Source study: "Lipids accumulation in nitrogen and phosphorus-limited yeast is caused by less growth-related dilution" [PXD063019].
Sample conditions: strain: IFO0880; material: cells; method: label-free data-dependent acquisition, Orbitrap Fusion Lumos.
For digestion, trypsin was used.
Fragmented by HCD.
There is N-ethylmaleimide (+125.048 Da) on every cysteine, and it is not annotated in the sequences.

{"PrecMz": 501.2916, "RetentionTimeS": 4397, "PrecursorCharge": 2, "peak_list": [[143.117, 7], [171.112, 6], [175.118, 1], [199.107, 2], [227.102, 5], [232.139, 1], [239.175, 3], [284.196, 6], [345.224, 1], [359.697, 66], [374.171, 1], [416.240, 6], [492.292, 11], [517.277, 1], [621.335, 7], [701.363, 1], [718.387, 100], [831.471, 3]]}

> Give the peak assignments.
y1 +R 175.118
y2 +G 232.139
y3 +I 345.224
y4 +F 492.292
y5 +E 621.335
y6 +P 718.387
y6^2 359.697
y7 +I 831.471
y7^2 416.240
b2 +GL 171.112
b3 +I 284.196
y6-17 701.363
a2 143.117
internal PE-28 199.107
internal PE 227.102
internal PEF 374.171

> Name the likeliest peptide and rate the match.
1. GLIPEFIGR	secure

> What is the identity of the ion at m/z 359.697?
m/z 359.697: y6^2, the last 6 residues (PEFIGR), charge 2+.